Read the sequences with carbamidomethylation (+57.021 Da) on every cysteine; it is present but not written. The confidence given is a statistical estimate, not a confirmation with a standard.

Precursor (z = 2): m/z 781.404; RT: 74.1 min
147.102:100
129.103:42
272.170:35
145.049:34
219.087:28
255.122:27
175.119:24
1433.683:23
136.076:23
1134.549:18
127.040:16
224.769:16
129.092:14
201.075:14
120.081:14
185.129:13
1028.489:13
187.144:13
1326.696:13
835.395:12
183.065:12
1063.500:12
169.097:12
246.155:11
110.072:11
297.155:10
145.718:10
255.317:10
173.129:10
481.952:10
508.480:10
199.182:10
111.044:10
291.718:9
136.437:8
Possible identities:
1. KGELADLQEQFQR (high, 90%)
Mods: none; Theoretical neutral mass: 1560.7896 Da; Share of listed intensity explained: 19%; Cleavages seen: 5 of 12; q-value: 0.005
Peak labels: 120.081 (imm(F)) | 169.097 (b2-NH3) | 175.119 (y1) | 297.155 (b3-H2O) | 835.395 (y6) | 1063.500 (y8) | 1134.549 (y9) | 1433.683 (y12)

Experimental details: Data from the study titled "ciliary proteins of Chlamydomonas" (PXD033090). Material from Chlamydomonas reinhardtii was analysed. Conditions of this sample: strain: 21gr (CC-1690, mt+); genotype: wild type; material: cilia. The proteins had been digested by trypsin. Fragmentation by HCD; spectra measured on Q Exactive HF.